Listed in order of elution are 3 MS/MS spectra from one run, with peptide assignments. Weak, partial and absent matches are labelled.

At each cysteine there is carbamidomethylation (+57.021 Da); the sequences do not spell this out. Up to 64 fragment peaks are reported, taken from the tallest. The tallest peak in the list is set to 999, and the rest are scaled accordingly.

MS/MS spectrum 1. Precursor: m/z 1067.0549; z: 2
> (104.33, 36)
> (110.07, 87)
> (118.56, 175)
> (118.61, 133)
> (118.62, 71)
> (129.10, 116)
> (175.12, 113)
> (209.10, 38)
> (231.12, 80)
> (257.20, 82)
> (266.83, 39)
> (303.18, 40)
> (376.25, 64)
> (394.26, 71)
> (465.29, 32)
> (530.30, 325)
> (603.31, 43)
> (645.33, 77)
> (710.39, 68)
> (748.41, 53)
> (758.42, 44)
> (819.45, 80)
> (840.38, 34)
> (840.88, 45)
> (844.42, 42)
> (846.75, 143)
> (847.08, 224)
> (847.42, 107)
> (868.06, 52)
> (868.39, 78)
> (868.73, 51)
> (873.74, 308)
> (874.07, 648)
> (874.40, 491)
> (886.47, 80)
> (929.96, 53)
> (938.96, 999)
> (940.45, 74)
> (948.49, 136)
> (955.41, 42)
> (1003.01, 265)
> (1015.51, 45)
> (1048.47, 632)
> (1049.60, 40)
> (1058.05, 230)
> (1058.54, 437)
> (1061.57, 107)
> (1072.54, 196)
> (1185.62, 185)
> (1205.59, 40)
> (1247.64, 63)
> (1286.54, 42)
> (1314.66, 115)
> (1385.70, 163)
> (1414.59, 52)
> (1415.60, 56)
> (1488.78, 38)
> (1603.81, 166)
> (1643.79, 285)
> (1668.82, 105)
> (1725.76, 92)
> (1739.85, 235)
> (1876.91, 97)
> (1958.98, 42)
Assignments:
y1 175.12
y2 303.18
y4 530.30
y5 645.33
y6 758.42
y7 886.47
y8 1015.51
y9 1072.54
y10 1185.62
y11 1314.66
y12 1385.70
y15 1668.82
y16 1739.85
y17 1876.91
y17^2+ 938.96
y18^2+ 1003.01
b2 257.20
b3 394.26
b4 465.29
b7 748.41
b8 819.45
b9 948.49
b10 1061.57
b12 1247.64
b14 1488.78
b15 1603.81
b18 1958.98
y17-H2O^2+ 929.96
b3-H2O 376.25
prec-H2O^2+ 1058.05
prec-NH3^2+ 1058.54
internal-HA 209.10
imm. H 110.07
Ranking: {"KKHAD(-18.01)SVAELGEQIDNLQR": "weak, 60%", "KKHADS(-18.01)VAELGEQIDNLQR": "very weak, 25%"}
The fragments leave the site open.

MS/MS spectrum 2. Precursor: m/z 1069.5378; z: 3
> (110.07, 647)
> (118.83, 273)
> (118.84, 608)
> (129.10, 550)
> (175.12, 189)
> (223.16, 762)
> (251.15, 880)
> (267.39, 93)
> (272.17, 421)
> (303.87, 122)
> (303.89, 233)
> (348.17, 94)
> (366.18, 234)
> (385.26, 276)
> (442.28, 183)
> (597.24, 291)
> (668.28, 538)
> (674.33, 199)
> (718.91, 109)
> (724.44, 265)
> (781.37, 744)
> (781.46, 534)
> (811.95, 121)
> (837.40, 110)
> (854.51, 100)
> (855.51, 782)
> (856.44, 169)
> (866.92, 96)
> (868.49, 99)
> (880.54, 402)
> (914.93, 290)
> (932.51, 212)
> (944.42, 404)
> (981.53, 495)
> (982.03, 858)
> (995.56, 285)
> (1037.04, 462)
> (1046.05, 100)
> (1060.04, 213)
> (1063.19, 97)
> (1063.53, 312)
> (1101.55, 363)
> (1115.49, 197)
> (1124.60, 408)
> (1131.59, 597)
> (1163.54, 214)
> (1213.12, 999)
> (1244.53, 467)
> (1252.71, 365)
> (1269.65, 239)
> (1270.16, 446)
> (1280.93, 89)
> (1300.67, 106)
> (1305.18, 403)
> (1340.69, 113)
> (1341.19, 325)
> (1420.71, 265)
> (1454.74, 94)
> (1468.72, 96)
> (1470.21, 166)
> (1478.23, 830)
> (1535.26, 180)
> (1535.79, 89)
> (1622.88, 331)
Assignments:
y1 175.12
y2 272.17
y4 442.28
y7 724.44
y8 781.46
y9 880.54
y10 995.56
y11 1124.60
y12 1252.71
y14^2+ 718.91
y16 1622.88
y16^2+ 811.95
y17^2+ 868.49
y19^2+ 981.53
y20^2+ 1046.05
y22^2+ 1131.59
y23^2+ 1213.12
y24^2+ 1269.65
y25^2+ 1305.18
y26^2+ 1340.69
y27^2+ 1420.71
y28^2+ 1478.23
b2 251.15
b3 366.18
b5 597.24
b6 668.28
b7 781.37
b8 944.42
b10 1115.49
b11 1244.53
b21^2+ 1163.54
y20-H2O^2+ 1037.04
b3-H2O 348.17
a2 223.16
prec-H2O^3+ 1063.19
prec-NH3^3+ 1063.53
imm. H 110.07
y19^2+ isotope 982.03
y24^2+ isotope 1270.16
y26^2+ isotope 1341.19
Ranking: {"HIDCAAIYGNEPEIGEALKEDVGPGKAVPR picked at isotope +1": "very strong, 99%"}
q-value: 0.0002

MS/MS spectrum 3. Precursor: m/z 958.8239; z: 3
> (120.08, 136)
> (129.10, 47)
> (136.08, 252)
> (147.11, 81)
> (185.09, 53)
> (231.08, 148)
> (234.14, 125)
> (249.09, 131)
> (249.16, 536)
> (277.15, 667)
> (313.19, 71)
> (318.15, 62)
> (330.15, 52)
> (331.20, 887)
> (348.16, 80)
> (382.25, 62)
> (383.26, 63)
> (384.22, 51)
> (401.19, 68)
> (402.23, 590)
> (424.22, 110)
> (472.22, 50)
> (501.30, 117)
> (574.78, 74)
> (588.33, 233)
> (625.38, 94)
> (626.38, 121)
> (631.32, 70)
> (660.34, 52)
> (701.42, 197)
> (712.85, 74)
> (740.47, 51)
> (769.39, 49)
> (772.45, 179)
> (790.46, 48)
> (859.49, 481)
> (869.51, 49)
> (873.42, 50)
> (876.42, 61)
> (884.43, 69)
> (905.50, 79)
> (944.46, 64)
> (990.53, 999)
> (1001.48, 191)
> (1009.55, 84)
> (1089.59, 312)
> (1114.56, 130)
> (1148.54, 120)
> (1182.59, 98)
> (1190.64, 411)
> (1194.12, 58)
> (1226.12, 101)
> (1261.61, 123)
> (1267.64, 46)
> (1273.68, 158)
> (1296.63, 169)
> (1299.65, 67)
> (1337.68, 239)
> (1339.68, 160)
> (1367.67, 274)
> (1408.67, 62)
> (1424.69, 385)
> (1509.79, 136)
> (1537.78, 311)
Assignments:
y1 147.11
y2 234.14
y3 331.20
y4 402.23
y5 501.30
y6 588.33
y7 701.42
y8 772.45
y9 859.49
y10 990.53
y11 1089.59
y12 1190.64
y13 1337.68
y23^2+ 1226.12
y24^2+ 1299.65
b2 277.15
b3 424.22
b6 790.46
b9 1182.59
b10 1296.63
b11 1367.67
b12 1424.69
b12^2+ 712.85
b13 1537.78
b13^2+ 769.39
y1-H2O 129.10
y3-H2O 313.19
y4-H2O 384.22
y13-CH4SO 1273.68
y13-H2O^2+ 660.34
y23-CH4SO^2+ 1194.12
b15-H2O^2+ 884.43
a2 249.16
a11 1339.68
a13 1509.79
internal-PS 185.09
internal-M(+15.99)T-H2O 231.08
internal-M(+15.99)T 249.09
internal-GIM(+15.99) 318.15
internal-M(+15.99)TV-H2O 330.15
internal-M(+15.99)TV 348.16
imm. F 120.08
imm. Y 136.08
Ranking: {"IYFPIRDSW(+3.99)NAGIM(+15.99)TVMSALSVAPSK": "strong, 85%"}
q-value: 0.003

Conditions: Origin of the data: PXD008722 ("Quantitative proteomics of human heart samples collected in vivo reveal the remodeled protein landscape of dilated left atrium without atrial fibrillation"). The sample under study is from Homo sapiens. Sample conditions: material: right atrium biopsy; clinical group: mitral valve regurgitation; fraction: 8. The peptides result from digestion with trypsin. Which instrument and fragmentation? Q Exactive and HCD.